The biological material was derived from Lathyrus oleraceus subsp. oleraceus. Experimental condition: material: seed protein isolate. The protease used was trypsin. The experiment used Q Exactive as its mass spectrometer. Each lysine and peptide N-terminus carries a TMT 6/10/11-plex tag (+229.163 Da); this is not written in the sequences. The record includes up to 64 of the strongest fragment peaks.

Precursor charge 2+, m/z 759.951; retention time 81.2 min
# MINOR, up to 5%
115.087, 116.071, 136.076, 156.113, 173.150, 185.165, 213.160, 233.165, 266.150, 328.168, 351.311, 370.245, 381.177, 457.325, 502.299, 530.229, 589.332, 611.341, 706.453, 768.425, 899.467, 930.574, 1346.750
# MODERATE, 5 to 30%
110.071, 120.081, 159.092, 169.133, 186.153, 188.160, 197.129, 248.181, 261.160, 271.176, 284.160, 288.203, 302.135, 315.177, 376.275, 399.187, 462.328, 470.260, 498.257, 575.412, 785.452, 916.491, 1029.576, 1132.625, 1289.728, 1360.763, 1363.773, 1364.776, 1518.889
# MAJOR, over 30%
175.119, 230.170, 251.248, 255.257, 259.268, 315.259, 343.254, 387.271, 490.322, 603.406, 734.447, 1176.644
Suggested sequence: IFLMPVSDVIR, 0.99
Molecular formula: C68[13C]4H120N15[15N]O17S | Calculated mass: 1517.8843 Da | Cleavages seen: 9 of 10 | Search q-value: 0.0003 | Observed mass: 1517.887 Da | Residues whose order the peaks leave open: P5-V6
What each peak is:
- 120.081: Imm-F
- 169.133: int(PV-28)
- 175.119: y1
- 185.165: int(VI-28)
- 197.129: int(PV)
- 213.160: int(VI)
- 230.170: whole tag
- 233.165: int(FL-28)
- 261.160: int(FL)
- 266.150: int(PVS-18)
- 271.176: y2-17
- 284.160: int(PVS)
- 288.203: y2
- 302.135: int(VSD)
- 315.259: a1
- 328.168: int(MPV)
- 343.254: b1
- 370.245: y3-17
- 387.271: y3
- 399.187: int(PVSD)
- 462.328: a2
- 490.322: b2
- 498.257: int(PVSDV)
- 502.299: y4
- 575.412: a3
- 589.332: y5
- 603.406: b3
- 611.341: int(PVSDVI)
- 706.453: a4
- 734.447: b4
- 768.425: y7-17
- 785.452: y7
- 899.467: y8-17
- 916.491: y8
- 930.574: b6
- 1029.576: y9
- 1132.625: b8
- 1176.644: y10
- 1518.889: precursor